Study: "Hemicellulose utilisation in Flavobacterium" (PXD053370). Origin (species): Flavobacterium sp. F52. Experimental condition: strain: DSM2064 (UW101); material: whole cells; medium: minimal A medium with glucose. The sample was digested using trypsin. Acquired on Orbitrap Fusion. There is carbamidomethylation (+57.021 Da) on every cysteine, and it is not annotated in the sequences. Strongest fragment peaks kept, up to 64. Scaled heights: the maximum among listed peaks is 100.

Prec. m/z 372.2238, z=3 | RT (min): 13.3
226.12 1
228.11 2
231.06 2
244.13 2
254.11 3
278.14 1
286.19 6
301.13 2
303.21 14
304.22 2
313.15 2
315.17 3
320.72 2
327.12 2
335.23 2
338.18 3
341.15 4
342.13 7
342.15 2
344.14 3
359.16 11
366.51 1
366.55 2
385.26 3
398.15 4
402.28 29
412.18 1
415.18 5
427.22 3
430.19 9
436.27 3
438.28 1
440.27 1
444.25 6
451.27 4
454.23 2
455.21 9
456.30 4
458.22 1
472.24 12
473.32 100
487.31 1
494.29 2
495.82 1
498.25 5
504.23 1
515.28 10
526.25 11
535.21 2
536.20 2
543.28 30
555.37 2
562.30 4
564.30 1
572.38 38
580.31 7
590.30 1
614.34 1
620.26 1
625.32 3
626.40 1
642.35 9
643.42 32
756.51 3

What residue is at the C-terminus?
Arginine, R.

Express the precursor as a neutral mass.
Mass (neutral) 1113.650 Da, computed as (m/z − 1.00728) × 3.

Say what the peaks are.
- 303.21: y(2) +KR
- 402.28: y(3) +V
- 473.32: y(4) +A
- 572.38: y(5) +V
- 643.42: y(6) +A
- 756.51: y(7) +I
- 436.27: y(8) 2+ +D
- 244.13: b(2) +KD
- 359.16: b(3) +D
- 472.24: b(4) +I
- 543.28: b(5) +A
- 642.35: b(6) +V
- 286.19: y(2)-NH3
- 385.26: y(3)-NH3
- 456.30: y(4)-NH3
- 555.37: y(5)-NH3
- 626.40: y(6)-NH3
- 226.12: b(2)-H2O
- 341.15: b(3)-H2O
- 342.13: b(3)-NH3
- 454.23: b(4)-H2O
- 455.21: b(4)-NH3
- 228.11: b(4)-NH3 2+
- 526.25: b(5)-NH3
- 625.32: b(6)-NH3
- 444.25: a(4)
- 515.28: a(5)
- 366.55: precursor-NH3 3+
- 344.14: DDI internal
- 415.18: DDIA internal

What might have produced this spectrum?
KDDIAVAVKR
Confidence: 99%

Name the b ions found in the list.
b2, b3, b4, b5 and b6.